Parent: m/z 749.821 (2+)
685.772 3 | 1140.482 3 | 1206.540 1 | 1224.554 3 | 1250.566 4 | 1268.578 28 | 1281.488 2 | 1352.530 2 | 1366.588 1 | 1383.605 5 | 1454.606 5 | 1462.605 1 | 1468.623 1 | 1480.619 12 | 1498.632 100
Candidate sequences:
1. DDPSQSTNVLGEAK, carrying a calcium ion in place of two protons (+37.947 Da) at an undetermined site (toss-up)
Measured neutral mass: 1497.627 Da
Fragment ions:
685.772 3 unknown | 1140.482 3 unknown | 1206.540 1 unknown | 1224.554 3 unknown | 1250.566 4 unknown | 1268.578 28 unknown | 1281.488 2 b(12) | 1352.530 2 b(13) | 1366.588 1 y(13)-NH3 | 1383.605 5 y(13) | 1454.606 5 unknown | 1462.605 1 unknown | 1468.623 1 unknown | 1480.619 12 unknown | 1498.632 100 parent

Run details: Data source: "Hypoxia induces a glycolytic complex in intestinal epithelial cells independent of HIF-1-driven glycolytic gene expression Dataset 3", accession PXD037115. Species sampled: Homo sapiens. Experimental condition: strain: Caco-2; material: cells. Cleaved with trypsin. Acquisition was done on Q Exactive. The software merged each recognised isotope cluster into one peak at charge 1.